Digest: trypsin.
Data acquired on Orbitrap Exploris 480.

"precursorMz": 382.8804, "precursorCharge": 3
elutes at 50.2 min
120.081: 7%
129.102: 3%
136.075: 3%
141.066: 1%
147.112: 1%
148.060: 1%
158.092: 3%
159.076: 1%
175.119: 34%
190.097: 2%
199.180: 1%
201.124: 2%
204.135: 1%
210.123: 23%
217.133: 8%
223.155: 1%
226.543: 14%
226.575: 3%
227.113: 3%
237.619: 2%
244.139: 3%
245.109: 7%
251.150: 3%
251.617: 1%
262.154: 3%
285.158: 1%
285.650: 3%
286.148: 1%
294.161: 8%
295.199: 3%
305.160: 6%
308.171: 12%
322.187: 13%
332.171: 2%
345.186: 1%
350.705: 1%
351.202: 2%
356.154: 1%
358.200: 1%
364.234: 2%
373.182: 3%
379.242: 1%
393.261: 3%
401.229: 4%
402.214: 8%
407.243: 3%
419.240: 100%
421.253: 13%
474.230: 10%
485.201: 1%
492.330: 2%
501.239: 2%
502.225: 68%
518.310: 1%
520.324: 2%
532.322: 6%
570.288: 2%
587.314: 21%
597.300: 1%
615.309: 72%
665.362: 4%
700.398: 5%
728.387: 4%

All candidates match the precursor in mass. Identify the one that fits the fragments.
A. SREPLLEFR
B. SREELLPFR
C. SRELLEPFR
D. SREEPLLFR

Answer: B
b and y ions with a match: 4 for A, 11 for B, 7 for C and 6 for D.

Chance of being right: 99%
Assignments:
175.119  y1
322.187  y2
419.240  y3
210.123  y3^2+
532.322  y4
244.139  b2
373.182  b3
502.225  b4
251.617  b4^2+
615.309  b5
728.387  b6
158.092  y1-NH3
305.160  y2-NH3
401.229  y3-H2O
402.214  y3-NH3
227.113  b2-NH3
356.154  b3-NH3
485.201  b4-NH3
597.300  b5-H2O
345.186  a3
474.230  a4
587.314  a5
700.398  a6
286.148  internal-RE
120.081  imm F